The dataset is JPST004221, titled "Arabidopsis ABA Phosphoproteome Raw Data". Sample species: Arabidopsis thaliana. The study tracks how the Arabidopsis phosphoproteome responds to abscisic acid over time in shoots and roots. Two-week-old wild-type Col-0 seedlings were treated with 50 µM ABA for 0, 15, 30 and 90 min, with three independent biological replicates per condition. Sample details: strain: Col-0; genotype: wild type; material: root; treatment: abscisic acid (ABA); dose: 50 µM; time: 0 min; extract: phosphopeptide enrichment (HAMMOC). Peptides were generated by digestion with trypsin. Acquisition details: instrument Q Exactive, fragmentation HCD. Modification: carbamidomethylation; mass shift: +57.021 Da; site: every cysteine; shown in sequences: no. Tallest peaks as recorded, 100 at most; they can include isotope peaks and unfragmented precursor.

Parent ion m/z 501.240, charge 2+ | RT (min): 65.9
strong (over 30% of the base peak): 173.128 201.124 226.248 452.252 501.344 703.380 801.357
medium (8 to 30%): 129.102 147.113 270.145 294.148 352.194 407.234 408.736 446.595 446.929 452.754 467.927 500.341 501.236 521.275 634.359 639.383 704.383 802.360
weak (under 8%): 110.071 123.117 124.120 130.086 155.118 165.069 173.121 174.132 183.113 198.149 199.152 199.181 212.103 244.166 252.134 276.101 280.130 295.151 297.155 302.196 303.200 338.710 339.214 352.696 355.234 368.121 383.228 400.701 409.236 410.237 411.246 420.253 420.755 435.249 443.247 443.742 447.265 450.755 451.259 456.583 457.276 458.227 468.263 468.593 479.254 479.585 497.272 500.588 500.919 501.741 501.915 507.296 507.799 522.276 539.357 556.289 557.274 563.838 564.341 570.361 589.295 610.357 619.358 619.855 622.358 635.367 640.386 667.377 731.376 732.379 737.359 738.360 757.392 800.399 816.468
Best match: SLS[+79.9663]LNLM[+15.9949]K
How sure: 85%
Not ruled out: SLS[+79.9663]INLM[+15.9949]K (confidence 15%)
The I/L forms fit the peaks equally well.
Mods: phosphorylation on S3 and oxidation on M7
Measured neutral mass: 1000.465 Da
Residues the ladder does not order: S1-L2
Interpreted peaks, taking the likeliest candidate: 129.102 = y1-H2O+; 130.086 = y1-NH3+; 147.113 = y1+; 173.128 = a2+; 174.132 = a2+ isotope; 183.113 = b2-H2O+; 201.124 = b2+; 270.145 = b3-H3PO4+; 294.148 = y2+; 295.151 = y2+ isotope; 352.194 = y6-H3PO4++; 352.696 = y6-H3PO4++ isotope; 368.121 = b3+; 383.228 = b4-H3PO4+; 407.234 = y3+; 408.736 = y7-H3PO4++; 409.236 = y7-H3PO4++ isotope; 452.252 = prec-H3PO4++; 452.754 = prec-H3PO4++ isotope; 457.276 = y4-CH4SO+; 497.272 = b5-H3PO4+; 501.236 = prec++; 501.741 = prec++ isotope; 521.275 = y4+; 522.276 = y4+ isotope; 570.361 = y5-CH4SO+; 610.357 = b6-H3PO4+; 634.359 = y5+; 635.367 = y5+ isotope; 703.380 = y6-H3PO4+; 704.383 = y6-H3PO4+ isotope; 737.359 = y6-CH4SO+; 738.360 = y6-CH4SO+ isotope; 757.392 = b7-H3PO4+; 801.357 = y6+; 802.360 = y6+ isotope; 816.468 = y7-H3PO4+